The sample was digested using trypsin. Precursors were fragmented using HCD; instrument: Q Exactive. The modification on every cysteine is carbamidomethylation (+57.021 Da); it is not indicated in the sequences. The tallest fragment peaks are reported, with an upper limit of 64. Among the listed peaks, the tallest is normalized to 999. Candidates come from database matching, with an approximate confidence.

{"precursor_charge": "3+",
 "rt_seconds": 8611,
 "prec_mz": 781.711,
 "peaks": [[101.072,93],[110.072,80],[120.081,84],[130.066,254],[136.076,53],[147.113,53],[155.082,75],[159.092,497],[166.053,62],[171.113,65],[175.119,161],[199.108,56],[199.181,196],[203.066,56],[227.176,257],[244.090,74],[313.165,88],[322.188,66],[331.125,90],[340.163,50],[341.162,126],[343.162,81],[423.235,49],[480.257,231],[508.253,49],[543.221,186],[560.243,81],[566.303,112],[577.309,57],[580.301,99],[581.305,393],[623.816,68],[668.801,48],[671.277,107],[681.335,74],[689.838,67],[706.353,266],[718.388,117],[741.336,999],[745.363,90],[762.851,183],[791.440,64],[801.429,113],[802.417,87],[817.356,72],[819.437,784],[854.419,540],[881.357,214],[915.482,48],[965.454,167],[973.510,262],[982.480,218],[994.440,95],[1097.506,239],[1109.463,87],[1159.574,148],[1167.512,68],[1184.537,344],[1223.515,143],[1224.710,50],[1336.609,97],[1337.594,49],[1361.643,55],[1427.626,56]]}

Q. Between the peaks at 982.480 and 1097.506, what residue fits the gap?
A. The observed gap, 115.026, agrees with the residue mass of aspartate (D), 115.027.

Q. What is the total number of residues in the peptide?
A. Its length is 20 residues.

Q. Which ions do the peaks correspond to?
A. 175.119 (y1); 322.188 (y2); 423.235 (y3); 480.257 (y4); 581.305 (y5); 741.336 (y6); 854.419 (y7); 982.480 (y8); 1097.506 (y9); 1184.537 (y10); 762.851 (y13²⁺); 199.108 (b2); 577.309 (b5); 706.353 (b6); 819.437 (b7); 973.510 (b9); 580.301 (b10²⁺); 623.816 (b11²⁺); 1361.643 (b12); 681.335 (b12²⁺); 745.363 (b13²⁺); 965.454 (y8-NH3); 1167.512 (y10-NH3); 801.429 (b7-H2O); 802.417 (b7-NH3); 171.113 (a2); 791.440 (a7); 155.082 (int(PG)); 203.066 (int(SD)); 331.125 (int(SDQ)); 341.162 (int(PGW)); 508.253 (int(LQHE)); 543.221 (int(PGWSD)); 671.277 (int(PGWSDQ)); 718.388 (int(PLQHEL)); 101.072 (imm Q); 110.072 (imm H); 120.081 (imm F); 159.092 (imm W)

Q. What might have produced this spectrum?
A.
  TPLQHELPGWSDQLCTGTFR [very strong]
Looks chimeric with: LLLNDLGM(ox)NSWDR/2 at m/z 781.89, with 227.176 (b2); 881.357 (y7); 994.440 (y8); 1109.463 (y9); 1223.515 (y10)